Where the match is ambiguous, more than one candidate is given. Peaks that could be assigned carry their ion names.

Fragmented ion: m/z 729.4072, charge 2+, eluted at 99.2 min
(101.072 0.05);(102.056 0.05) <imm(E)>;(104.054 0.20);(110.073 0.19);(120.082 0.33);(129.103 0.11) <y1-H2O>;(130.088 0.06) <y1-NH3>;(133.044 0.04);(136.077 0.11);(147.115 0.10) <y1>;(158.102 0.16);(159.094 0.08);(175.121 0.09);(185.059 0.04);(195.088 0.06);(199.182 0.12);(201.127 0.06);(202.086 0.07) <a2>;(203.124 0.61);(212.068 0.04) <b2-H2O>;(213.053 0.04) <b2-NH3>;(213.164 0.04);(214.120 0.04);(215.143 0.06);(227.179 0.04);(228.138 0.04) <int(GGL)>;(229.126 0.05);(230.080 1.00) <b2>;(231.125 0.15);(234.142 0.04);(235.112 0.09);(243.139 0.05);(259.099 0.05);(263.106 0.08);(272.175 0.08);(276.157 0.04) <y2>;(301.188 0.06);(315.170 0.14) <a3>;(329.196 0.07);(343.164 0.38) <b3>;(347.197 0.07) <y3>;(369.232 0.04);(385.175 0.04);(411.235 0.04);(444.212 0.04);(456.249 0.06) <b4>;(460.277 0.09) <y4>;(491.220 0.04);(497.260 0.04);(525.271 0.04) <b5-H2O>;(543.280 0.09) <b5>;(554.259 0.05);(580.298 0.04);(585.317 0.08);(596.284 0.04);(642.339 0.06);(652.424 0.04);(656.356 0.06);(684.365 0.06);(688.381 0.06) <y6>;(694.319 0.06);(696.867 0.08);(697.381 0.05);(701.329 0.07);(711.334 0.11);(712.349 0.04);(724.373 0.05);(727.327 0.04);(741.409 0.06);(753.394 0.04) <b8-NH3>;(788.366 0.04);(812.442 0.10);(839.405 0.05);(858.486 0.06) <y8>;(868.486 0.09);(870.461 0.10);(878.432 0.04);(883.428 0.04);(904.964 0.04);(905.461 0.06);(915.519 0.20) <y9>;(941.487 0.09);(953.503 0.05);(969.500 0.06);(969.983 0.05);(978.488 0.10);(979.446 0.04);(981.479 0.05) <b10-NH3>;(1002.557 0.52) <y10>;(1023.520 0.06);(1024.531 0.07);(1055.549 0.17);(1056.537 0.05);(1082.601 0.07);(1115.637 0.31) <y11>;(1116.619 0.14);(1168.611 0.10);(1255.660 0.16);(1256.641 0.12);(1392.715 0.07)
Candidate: DNIISGGLEVLAEK
ID confidence: 99%
Formula: C63H108N16O23
Theoretical neutral mass: 1456.7773 Da
Bond coverage: 10 of 13
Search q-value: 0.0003
Source protein: Acidic leucine-rich nuclear phosphoprotein 32 family member E (ANP32E, Q9BTT0)
Protein positions: 73-86
Organism: Homo sapiens
Measured neutral mass: 1456.800 Da
Cleavage: one end was not made by the enzyme
Order taken from the database: D1-N2, G7-L8, E9-V10

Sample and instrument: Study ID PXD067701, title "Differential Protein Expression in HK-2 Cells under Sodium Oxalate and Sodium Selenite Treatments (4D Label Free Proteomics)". Sample species: Homo sapiens. Digested with trypsin. Acquired on Q Exactive with HCD.